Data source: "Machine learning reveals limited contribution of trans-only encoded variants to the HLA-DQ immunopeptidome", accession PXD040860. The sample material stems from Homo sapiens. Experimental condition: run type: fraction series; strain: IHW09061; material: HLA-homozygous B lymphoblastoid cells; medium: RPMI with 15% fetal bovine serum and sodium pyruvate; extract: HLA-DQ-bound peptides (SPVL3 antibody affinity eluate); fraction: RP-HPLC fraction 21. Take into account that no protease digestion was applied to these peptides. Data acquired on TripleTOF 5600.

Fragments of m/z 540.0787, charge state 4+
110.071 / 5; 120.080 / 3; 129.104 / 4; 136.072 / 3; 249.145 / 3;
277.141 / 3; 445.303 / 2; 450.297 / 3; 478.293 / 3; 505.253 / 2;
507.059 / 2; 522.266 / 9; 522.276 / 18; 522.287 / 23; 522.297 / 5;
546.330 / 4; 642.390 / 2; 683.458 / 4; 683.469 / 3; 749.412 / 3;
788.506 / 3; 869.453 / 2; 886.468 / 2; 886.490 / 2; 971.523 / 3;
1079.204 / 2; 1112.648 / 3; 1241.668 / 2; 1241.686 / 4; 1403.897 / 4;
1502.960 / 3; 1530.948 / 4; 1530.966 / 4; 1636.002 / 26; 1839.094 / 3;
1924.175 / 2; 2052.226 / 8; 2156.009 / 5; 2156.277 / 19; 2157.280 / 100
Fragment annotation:
788.506: y7
1636.002: y14
522.276: b4
749.412: b6 +AR
886.468: b7 +H
1112.648: b9 +LI
1241.686: b10 +E
2052.226: b17
683.458: y6-H2O
450.297: y8-NH3²⁺
277.141: b2-NH3
505.253: b4-NH3
869.453: b7-NH3
2157.280: parent
478.293: internal ARHL
110.071: imm H
Top hit: RHLDARHLIEKSVRKIVS, probable
Modified residues: none | Theoretical neutral mass: 2156.2654 Da | Backbone bonds with an ion: 7 of 17 | Precursor neutral mass: 2156.286 Da | Order taken from the database: R1-D4, A5-R6, S12-V17